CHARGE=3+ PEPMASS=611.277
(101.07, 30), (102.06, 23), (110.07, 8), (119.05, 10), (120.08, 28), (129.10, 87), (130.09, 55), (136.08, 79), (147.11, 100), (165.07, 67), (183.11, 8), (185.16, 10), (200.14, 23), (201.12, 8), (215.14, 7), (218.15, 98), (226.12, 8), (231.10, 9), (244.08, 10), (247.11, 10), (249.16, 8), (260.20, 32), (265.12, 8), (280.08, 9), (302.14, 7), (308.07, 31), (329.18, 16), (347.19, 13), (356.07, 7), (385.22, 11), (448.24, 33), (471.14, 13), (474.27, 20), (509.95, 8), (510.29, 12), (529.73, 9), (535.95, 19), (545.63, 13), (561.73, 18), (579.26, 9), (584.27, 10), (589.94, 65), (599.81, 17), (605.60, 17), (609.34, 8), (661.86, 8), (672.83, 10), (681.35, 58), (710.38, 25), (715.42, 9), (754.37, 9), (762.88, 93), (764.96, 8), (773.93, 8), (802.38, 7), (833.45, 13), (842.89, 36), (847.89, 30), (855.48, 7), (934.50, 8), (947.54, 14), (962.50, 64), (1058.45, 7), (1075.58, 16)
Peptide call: M[+15.9949]C[+57.0215]YYRFGQVYTEAK
Match confidence: confident, 98%
Modifications: oxidation on M1 and carbamidomethylation on C2 | Formula: C82H118N20O24S2 | Bonds covered: 9 of 13 | Species: Homo sapiens | Neutral mass: 1830.809 Da
Ion assignments:
147.11: y1
218.15: y2
347.19: y3
448.24: y4
710.38: y6
599.81: y10(2+)
681.35: y11(2+)
762.88: y12(2+)
842.89: y13(2+)
308.07: b2
471.14: b3
561.73: b8(2+)
129.10: y1-H2O
130.09: y1-NH3
200.14: y2-H2O
201.12: y2-NH3
329.18: y3-H2O
672.83: y11-NH3(2+)
754.37: y12-NH3(2+)
244.08: b2-CH4SO
1058.45: b8-CH4SO
280.08: a2
589.94: precursor-CH4SO(3+)
605.60: precursor-NH3(3+)
231.10: internal TE
247.11: internal YT-H2O
265.12: internal YT
302.14: internal TEA
101.07: imm(Q)
102.06: imm(E)
120.08: imm(F)
136.08: imm(Y)

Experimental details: The sample was prepared from Homo sapiens. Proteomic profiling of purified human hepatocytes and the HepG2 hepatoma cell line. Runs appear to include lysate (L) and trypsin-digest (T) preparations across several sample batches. Experimental condition: method: Q Exactive, LC-MS/MS. The protein sample was treated with trypsin for digestion. For these spectra the fragmentation method was HCD.